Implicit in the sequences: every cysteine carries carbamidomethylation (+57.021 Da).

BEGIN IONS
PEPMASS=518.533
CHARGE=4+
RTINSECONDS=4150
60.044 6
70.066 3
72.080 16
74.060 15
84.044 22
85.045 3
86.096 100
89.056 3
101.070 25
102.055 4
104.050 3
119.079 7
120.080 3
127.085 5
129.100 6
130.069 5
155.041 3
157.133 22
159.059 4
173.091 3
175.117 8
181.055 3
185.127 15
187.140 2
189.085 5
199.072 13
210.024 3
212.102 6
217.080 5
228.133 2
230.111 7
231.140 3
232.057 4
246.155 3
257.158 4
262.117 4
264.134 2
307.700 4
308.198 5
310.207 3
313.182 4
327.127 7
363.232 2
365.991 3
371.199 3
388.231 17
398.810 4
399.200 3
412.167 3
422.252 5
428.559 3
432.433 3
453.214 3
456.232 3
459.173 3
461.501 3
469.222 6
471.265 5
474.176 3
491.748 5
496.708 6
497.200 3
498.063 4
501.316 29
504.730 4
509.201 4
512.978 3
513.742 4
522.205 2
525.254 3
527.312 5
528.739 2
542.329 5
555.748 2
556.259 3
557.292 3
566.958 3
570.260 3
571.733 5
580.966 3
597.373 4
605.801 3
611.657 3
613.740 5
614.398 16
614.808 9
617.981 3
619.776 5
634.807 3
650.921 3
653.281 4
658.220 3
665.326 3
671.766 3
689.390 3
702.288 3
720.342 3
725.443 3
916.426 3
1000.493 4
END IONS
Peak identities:
m/z 86.10: immonium L/I
m/z 501.32: y4
m/z 101.07: immonium Q
m/z 157.13: a2
m/z 84.04: immonium Q-NH3
m/z 388.23: y3
m/z 614.40: y5
m/z 72.08: immonium V
m/z 185.13: b2
m/z 74.06: immonium T
m/z 199.07: int. DT-H2O
m/z 614.81: b11(2+)
m/z 175.12: y1
m/z 230.11: int. QT
m/z 212.10: int. QT-H2O
m/z 422.25: y7(2+)
m/z 189.09: int. DT-CO
m/z 217.08: int. DT
m/z 491.75: b9-H2O(2+)
m/z 527.31: b5
m/z 471.27: y8-NH3(2+)
m/z 1000.49: b9
m/z 307.70: y5(2+)
m/z 597.37: y5-NH3
m/z 313.18: b3
m/z 257.16: y2-NH3
m/z 371.20: y3-NH3
m/z 605.80: b11-H2O(2+)
m/z 557.29: b10(2+)
m/z 665.33: b12(2+)
m/z 725.44: y6-NH3
m/z 720.34: b13-H2O(2+)
m/z 228.13: int. IN
Candidates, best first:
1. AIQTLKDDDIDTQLINVR (99%)
Elemental formula: C88H151N25O32; Monoisotopic mass: 2070.0957 Da; Matched intensity: 62%; Bond coverage: 11 of 17; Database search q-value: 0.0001; From protein: Adhesin (znuA, I3R775); Position in protein: 120-137; Observed mass: 2070.103 Da

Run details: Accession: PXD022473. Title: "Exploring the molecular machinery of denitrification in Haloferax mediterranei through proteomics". Organism(s): Haloferax mediterranei ATCC 33500. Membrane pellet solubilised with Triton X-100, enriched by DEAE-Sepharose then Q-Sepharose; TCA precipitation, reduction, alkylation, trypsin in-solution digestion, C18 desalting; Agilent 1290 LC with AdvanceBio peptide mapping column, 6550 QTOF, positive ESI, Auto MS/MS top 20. Recorded for this sample: strain: R-4 (ATCC 33500); material: membrane fraction (detergent micelles); genotype: wild type; treatment: anaerobic with 50 mM nitrate (denitrifying); time: 6 days anaerobic incubation; medium: 20% salt water with 0.5% yeast extract; extract: Triton X-100 solubilised membrane proteins; method: reversed-phase peptide LC, positive ESI QTOF, Auto MS/MS. Digested with trypsin. For these spectra the fragmentation method was CID.